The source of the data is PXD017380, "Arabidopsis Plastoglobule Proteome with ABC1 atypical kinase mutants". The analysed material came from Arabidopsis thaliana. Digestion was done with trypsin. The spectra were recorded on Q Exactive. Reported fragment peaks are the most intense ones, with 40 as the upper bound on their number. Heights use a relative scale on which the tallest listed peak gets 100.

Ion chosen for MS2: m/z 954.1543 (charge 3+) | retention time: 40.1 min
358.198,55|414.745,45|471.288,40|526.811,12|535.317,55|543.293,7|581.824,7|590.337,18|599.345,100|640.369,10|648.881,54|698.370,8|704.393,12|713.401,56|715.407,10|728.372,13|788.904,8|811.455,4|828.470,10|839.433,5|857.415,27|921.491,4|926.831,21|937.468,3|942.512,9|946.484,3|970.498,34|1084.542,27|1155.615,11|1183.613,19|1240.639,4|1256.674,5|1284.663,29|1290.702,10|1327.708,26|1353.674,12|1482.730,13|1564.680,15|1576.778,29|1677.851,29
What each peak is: {"715.407": "y6", "358.198": "y6^2", "414.745": "y7^2", "471.288": "y8^2", "535.317": "y9^2", "599.345": "y10^2", "648.881": "y11^2", "713.401": "y12^2", "1576.778": "y13", "788.904": "y13^2", "1677.851": "y14", "839.433": "y14^2", "543.293": "b5", "728.372": "b7", "857.415": "b8", "970.498": "b9", "1084.542": "b10", "1183.613": "b11", "1284.663": "b12", "1564.680": "b14", "698.370": "y6-NH3", "811.455": "y7-NH3", "526.811": "y9-NH3^2", "640.369": "y11-NH3^2", "704.393": "y12-H2O^2", "937.468": "y16-NH3^2", "1155.615": "a11"}
Candidate: GRDTLGQEINVTC[Trioxidation]EVQQLLGNNRVR, highly likely, 90%
Molecular formula: C115H198N40O43S; Calculated monoisotopic mass: 2859.4257 Da; Mass error: +5.4 ppm; Explained intensity: 83%; Backbone bonds with an ion: 14 of 24; Species: Arabidopsis thaliana; Measured neutral mass: 2859.441 Da; Order not fixed by the main ion series: G1-L5, G6-Q7, G20-R25